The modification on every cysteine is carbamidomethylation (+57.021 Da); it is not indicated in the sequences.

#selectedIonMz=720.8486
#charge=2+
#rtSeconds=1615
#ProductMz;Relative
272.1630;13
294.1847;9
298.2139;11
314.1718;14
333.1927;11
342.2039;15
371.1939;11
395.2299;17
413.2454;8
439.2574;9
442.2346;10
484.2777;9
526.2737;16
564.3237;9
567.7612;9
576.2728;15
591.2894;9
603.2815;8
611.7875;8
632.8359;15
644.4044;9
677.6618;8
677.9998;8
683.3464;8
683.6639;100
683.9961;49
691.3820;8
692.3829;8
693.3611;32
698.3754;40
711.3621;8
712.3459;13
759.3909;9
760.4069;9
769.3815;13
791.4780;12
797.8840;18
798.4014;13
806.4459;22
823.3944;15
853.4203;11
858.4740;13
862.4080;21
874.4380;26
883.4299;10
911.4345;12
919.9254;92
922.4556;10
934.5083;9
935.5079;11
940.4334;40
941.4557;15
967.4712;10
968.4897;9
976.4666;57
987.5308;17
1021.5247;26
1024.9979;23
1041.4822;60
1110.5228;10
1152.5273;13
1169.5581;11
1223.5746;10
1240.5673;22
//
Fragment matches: 294.1847 is y2 +FK; 395.2299 is y3 +T; 526.2737 is y4 +M; 712.3459 is y5 +W; 769.3815 is y6 +G; 883.4299 is y7 +N; 940.4334 is y8 +G; 1041.4822 is y9 +T; 1169.5581 is y10 +Q; 1240.5673 is y11 +A; 272.1630 is b3 +SLA; 1152.5273 is y10-NH3; 576.2728 is y10-H2O^2+; 1223.5746 is y11-NH3; 611.7875 is y11-H2O^2+; 711.3621 is b8-H2O
Peptide matches:
#1 SLAQTGNGWMTFK - 99%
Modifications: none
Elemental formula: C64H97N17O19S
Taxon: Myxococcus xanthus
Order not shown by the fragments: S1-L2, F12-K13

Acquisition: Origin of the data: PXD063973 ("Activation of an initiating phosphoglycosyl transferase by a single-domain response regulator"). Derived from Myxococcus xanthus DK 1622. Sample conditions: strain: DK1622 background; material: cells. Proteins were proteolysed with trypsin. Instrument: Orbitrap Exploris 480, HCD.